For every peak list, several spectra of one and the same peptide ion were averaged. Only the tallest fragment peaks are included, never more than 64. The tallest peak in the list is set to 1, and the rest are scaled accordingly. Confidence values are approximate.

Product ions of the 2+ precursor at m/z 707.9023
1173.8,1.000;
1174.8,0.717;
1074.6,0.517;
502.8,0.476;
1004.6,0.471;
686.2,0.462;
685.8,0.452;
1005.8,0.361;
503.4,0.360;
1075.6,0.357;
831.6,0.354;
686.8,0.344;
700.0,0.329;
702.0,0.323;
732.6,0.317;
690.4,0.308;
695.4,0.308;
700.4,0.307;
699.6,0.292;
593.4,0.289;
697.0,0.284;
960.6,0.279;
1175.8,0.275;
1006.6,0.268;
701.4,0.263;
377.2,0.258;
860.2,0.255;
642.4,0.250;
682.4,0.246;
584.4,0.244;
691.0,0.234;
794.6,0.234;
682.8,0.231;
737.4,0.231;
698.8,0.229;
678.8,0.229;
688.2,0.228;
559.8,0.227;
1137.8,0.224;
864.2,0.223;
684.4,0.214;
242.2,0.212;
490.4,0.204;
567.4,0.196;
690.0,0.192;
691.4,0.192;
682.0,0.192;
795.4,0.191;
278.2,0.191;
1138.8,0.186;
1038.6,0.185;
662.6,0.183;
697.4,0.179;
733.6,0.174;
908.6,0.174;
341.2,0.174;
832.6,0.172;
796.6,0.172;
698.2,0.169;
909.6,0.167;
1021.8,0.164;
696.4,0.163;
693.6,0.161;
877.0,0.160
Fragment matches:
278.2 → y2+
377.2 → y3+
490.4 → y4+
732.6 → y6+
831.6 → y7+
960.6 → y8+
1074.6 → y9+
1173.8 → y10+
242.2 → b2+
341.2 → b3+
584.4 → b5+
1038.6 → b9+
1137.8 → b10+
567.4 → b5-NH3+
794.6 → b7-H2O+
908.6 → b8-NH3+
733.6 → y6+ iso1
832.6 → y7+ iso1
1075.6 → y9+ iso1
1138.8 → b10+ iso1
1174.8 → y10+ iso1
Peptide call: IQVNEVELLVMK, 99%
Elemental formula: C63H111N15O19S; Calculated mass: 1413.7901 Da; Bond coverage: 8 of 11; Residues whose order the peaks leave open: I1-Q2, E7-L8, M11-K12

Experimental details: In terms of species, the sample is from Danio rerio. Fragmented by CID. Fragment tolerance: 0.5 m/z.